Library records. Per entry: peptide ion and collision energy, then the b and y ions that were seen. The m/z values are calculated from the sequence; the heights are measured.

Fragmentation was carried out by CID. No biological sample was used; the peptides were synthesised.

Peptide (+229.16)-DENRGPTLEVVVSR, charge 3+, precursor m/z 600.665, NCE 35
175.119 8 y1
230.648 15 y4(2+)
262.151 4 y2
344.703 4 y6(2+)
345.197 27 b1
361.219 8 y3
372.696 44 b4(2+)
401.245 10 y7(2+)
449.733 2 b6(2+)
451.769 4 y8(2+)
460.288 12 y4
474.240 38 b2
500.295 13 y9(2+)
528.806 10 y10(2+)
556.799 21 b8(2+)
559.356 35 y5
588.283 17 b3
606.857 6 y11(2+)
621.320 54 b9(2+)
663.878 100 y12(2+)
670.854 38 b10(2+)
688.399 31 y6
720.388 79 b11(2+)
728.399 58 y13(2+)
744.384 4 b4
769.922 52 b12(2+)
801.405 15 b5
813.438 42 b13(2+)
898.458 6 b6
902.531 4 y8
999.583 8 y9
1056.605 25 y10

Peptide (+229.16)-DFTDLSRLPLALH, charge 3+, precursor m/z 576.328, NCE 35
269.161 1 y2
510.322 14 y9(2+)
532.782 3 b7(2+)
550.335 2 y5
589.324 1 b8(2+)
694.393 6 b10(2+)
708.340 12 b4
729.911 40 b11(2+)
786.453 100 b12(2+)

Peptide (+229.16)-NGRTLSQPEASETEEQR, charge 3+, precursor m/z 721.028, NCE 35
279.172 3 b3(2+)
303.178 45 y2
329.695 4 b4(2+)
344.213 4 b1
386.237 3 b5(2+)
401.235 3 b2
429.753 10 b6(2+)
432.220 23 y3
493.783 51 b7(2+)
542.309 9 b8(2+)
557.336 2 b3
561.263 6 y4
588.262 20 y10(2+)
606.830 100 b9(2+)
642.349 32 b10(2+)
658.383 2 b4
662.310 36 y5
685.865 19 b11(2+)
695.808 1 y12(2+)
750.386 39 b12(2+)
771.467 7 b5
791.353 14 y6
800.910 14 b13(2+)
858.500 9 b6
865.431 48 b14(2+)
878.385 32 y7
880.924 2 y15(2+)
909.435 10 y16(2+)
929.953 77 b15(2+)
949.422 48 y8
986.558 29 b7
993.982 22 b16(2+)
1078.465 10 y9
1175.517 44 y10
1212.653 3 b9
1283.691 2 b10
1303.576 2 y11
1390.608 2 y12
1503.692 2 y13
1604.740 1 y14

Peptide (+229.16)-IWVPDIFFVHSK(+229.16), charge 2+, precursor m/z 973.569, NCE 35
343.254 18 b1
376.276 5 y1
463.308 12 y2
529.334 42 b2
600.367 29 y3
628.402 52 b3
659.871 6 y9(2+)
699.435 8 y4
742.419 1 b10(2+)
802.445 3 y11(2+)
840.482 25 b5
846.503 11 y5
953.566 6 b6
993.572 10 y6
1100.634 7 b7
1106.656 25 y7
1221.683 2 y8
1247.703 6 b8
1318.736 100 y9
1346.771 10 b9
1417.804 13 y10
1483.830 5 b10
1570.862 2 b11
1603.883 17 y11

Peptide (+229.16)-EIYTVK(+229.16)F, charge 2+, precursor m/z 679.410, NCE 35
359.213 72 b1
443.765 2 y5(2+)
472.297 49 b2
523.344 48 y2
596.871 100 b6(2+)
622.413 23 y3
635.360 36 b3
723.460 45 y4
736.408 27 b4
835.476 30 b5
886.524 84 y5
999.608 55 y6

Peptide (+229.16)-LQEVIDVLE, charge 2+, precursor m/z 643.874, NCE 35
261.145 43 y2
343.254 4 b1
475.240 17 y4
588.324 17 y5
600.355 17 b3
699.424 13 b4
812.508 26 b5
927.535 22 b6
1026.603 100 b7
1139.687 9 b8

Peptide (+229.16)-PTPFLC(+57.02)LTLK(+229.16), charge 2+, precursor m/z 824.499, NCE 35
376.276 40 y1
428.271 41 b2
489.360 31 y2
562.341 1 y7(2+)
590.407 30 y3
610.867 3 y8(2+)
672.392 24 b4
703.492 20 y4
785.476 37 b5
863.522 41 y5
945.507 17 b6
976.606 24 y6
1058.591 18 b7
1123.675 7 y7
1159.638 23 b8
1220.727 100 y8
1272.722 14 b9
1321.775 9 y9